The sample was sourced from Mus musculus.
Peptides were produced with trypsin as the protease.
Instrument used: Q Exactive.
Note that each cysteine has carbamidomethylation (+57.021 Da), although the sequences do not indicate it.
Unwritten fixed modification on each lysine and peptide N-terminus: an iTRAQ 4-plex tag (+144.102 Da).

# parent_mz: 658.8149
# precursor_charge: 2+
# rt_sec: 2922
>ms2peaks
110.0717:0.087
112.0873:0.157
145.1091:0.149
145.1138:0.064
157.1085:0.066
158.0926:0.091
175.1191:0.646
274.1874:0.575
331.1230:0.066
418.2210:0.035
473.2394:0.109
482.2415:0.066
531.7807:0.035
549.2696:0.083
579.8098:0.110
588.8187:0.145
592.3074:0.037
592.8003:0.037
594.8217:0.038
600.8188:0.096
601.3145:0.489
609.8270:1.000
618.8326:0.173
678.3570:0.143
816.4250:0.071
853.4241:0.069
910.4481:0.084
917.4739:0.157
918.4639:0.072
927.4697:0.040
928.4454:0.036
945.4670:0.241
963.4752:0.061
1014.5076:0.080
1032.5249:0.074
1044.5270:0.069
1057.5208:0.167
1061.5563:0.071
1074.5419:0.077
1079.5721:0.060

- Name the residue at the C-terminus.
  That is arginine (R).

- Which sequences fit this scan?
  FGS[Phospho]QRNEVR, probability 99%

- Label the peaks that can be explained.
  112.09 [immonium R-NH3], 145.11 [tag ion], 157.11 [y1-H2O], 158.09 [y1-NH3], 175.12 [y1], 274.19 [y2], 418.22 [b3-H3PO4], 473.24 [b7-H3PO4(2+)], 609.83 [precursor-H3PO4(2+)], 816.43 [b6-H3PO4], 927.47 [y8-H3PO4], 945.47 [b7-H3PO4], 1044.53 [b8-H3PO4]